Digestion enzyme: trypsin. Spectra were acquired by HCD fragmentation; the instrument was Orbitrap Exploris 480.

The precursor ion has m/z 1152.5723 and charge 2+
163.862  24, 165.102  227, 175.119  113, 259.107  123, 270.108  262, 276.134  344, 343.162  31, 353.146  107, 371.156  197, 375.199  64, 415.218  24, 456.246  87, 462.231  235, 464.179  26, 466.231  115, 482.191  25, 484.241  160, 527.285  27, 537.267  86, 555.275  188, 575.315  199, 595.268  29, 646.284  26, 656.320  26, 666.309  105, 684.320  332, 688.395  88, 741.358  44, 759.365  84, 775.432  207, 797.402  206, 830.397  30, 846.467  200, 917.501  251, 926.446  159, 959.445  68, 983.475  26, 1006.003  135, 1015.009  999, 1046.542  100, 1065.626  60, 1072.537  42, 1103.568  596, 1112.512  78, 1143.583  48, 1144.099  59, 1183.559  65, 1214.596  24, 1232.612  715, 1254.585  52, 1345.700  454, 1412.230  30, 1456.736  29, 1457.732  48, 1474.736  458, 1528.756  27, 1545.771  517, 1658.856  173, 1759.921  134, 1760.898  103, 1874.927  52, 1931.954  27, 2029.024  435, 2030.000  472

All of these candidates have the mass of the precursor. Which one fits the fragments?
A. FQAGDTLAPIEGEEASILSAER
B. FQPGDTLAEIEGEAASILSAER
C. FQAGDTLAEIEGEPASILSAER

Candidate B, FQPGDTLAEIEGEAASILSAER. The b and y ions that match come to 11 for A, 26 for B and 10 for C.

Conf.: 99%
What each peak is: y1 175.119 | b2-NH3 259.107 | internal PGD 270.108 | b2 276.134 | internal PGDT 371.156 | y3 375.199 | internal TLAE 415.218 | y4 462.231 | internal PGDTL 484.241 | internal PGDTLA 555.275 | y5 575.315 | b6 646.284 | y6 688.395 | b7-H2O 741.358 | b7 759.365 | y7 775.432 | b8 830.397 | y8 846.467 | y9 917.501 | b9 959.445 | y20-H2O 2+ 1006.003 | y20 2+ 1015.009 | y10 1046.542 | b10 1072.537 | y11 1103.568 | b11-H2O 1183.559 | y12-H2O 1214.596 | y12 1232.612 | y13 1345.700 | y14-H2O 1456.736 | y14-H2O 13C 1457.732 | y14 1474.736 | y15-NH3 1528.756 | y15 1545.771 | y16 1658.856 | y17 1759.921 | y18 1874.927 | y19 1931.954 | y20 2029.024